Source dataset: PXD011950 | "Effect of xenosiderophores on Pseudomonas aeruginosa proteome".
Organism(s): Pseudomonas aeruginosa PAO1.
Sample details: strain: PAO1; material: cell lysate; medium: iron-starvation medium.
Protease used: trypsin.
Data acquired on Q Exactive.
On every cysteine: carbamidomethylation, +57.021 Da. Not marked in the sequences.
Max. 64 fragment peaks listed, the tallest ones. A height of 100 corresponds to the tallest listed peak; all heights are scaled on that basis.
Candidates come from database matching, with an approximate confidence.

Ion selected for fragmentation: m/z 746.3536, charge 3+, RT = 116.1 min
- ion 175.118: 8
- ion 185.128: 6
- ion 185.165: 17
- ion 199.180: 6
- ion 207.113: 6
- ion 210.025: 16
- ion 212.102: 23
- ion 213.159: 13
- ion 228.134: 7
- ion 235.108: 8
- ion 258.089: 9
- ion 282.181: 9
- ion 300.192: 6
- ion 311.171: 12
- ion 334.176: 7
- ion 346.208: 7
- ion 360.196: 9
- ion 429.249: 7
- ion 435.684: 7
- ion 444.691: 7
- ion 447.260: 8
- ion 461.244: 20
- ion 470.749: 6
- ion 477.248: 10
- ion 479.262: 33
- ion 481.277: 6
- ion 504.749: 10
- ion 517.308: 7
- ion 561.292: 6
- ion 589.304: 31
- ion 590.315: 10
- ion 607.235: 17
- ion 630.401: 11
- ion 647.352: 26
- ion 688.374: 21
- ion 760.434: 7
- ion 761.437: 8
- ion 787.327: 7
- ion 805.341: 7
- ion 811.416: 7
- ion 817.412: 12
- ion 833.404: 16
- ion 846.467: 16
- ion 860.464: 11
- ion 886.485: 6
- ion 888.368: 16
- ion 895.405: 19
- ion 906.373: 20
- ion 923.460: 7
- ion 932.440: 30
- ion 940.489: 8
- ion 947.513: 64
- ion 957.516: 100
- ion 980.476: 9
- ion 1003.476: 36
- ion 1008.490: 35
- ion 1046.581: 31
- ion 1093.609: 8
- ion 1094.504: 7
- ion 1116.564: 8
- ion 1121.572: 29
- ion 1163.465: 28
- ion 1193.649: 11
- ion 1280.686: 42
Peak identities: 346.208 = y3 +AQK | 477.248 = y4 +M | 647.352 = y6 +GL | 860.464 = y8 +NV | 957.516 = y9 +P | 479.262 = y9 2+ | 607.235 = b6 | 805.341 = b8 +PT | 906.373 = b9 +T | 940.489 = y9-NH3 | 470.749 = y9-NH3 2+ | 787.327 = b8-H2O | 888.368 = b9-H2O | 1163.465 = b12-H2O | 311.171 = internal-VPN | 481.277 = internal-PNVGL
Top candidate: TN(deam)GAFDPTTMGSVPNVGLMAQK [probable]
Elemental formula: C95H153N25O33S2 | Precursor mass error: -5.1 ppm | Matched intensity: 31% | Cleavages seen: 8 of 21 | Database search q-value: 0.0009 | From protein: Isocitrate dehydrogenase [NADP] (idh, Q9I0L4) | Residues: 395-416 | Order not fixed by the main ion series: T1-D6, P7-T8, M10-V13, N15-V16, G17-L18, A20-K22